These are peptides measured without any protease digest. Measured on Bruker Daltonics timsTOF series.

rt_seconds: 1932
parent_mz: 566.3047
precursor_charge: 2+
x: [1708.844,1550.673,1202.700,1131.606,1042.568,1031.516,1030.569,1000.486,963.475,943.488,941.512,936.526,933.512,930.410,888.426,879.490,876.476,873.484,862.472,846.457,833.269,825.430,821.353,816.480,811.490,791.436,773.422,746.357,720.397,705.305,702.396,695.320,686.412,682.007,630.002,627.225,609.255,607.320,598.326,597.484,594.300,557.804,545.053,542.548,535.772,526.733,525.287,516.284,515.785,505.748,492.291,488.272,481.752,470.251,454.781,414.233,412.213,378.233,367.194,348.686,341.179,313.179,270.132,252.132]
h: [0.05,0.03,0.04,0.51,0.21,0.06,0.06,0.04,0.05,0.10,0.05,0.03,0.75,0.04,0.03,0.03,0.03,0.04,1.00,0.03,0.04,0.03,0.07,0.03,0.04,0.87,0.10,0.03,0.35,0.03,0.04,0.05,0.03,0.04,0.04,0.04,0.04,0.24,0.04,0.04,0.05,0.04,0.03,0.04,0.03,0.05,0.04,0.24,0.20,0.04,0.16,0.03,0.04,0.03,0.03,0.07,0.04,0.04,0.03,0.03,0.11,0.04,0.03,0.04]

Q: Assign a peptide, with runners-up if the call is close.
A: TPAAALDRFVA 0.99

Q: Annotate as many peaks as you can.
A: 862.472 y8 | 791.436 y7 | 933.512 y9 | 1131.606 p | 720.397 y6 | 607.320 y5 | 516.284 y10++ isotope | 1042.568 b10 | 515.785 y10++ | 492.291 y4 | 341.179 b4 | 943.488 b9 | 773.422 y7-H2O | 1030.569 y10 | 252.132 b3-H2O | 412.213 b5 | 702.396 y6-H2O | 557.804 p-NH3++

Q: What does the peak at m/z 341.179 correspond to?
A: You are looking at b4 at m/z 341.179, which corresponds to the first 4 residues (TPAA), charge 1+.

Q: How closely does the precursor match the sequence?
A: The theoretical value, m/z 566.3115, yields a relative error of -12.0 ppm.

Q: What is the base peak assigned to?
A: It is y8 at m/z 862.472: the last 8 residues (AALDRFVA), charge 1+.

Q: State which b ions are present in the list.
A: b4, b5, b9 and b10.